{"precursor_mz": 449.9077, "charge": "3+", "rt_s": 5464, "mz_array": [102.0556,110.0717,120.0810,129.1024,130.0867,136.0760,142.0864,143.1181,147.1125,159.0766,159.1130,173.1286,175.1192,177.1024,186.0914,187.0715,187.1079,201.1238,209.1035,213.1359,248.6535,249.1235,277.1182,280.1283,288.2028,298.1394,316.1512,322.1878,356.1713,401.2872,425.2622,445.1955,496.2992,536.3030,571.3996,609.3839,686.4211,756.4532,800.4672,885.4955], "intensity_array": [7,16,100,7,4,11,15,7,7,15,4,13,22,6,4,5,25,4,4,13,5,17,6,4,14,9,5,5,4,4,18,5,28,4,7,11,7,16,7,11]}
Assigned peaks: y1 +R (175.1192), y2 +L (288.2028), y3 +H (425.2622), y3^2 (213.1359), y4 +A (496.2992), y4^2 (248.6535), y5 +L (609.3839), y6 +F (756.4532), y7 +E (885.4955), y8^2 +K(cm) (536.3030), b2 +FE (277.1182), a2 (249.1235), internal AH (209.1035), internal EK(cm)-H2O (298.1394), internal EK(cm) (316.1512), internal LAH (322.1878), internal EK(cm)E (445.1955), imm E (102.0556), imm H (110.0717), imm F (120.0810)
Top candidate: FEK(cm)EFLAHLR
Match probability: 75%
Lower-ranked matches: none
Precursor neutral mass: 1346.701 Da

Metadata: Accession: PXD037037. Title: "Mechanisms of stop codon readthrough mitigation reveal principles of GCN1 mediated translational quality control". Organisms in this study: Caenorhabditis elegans and Homo sapiens. Digested with trypsin. Data were collected with HCD fragmentation on Q Exactive HF.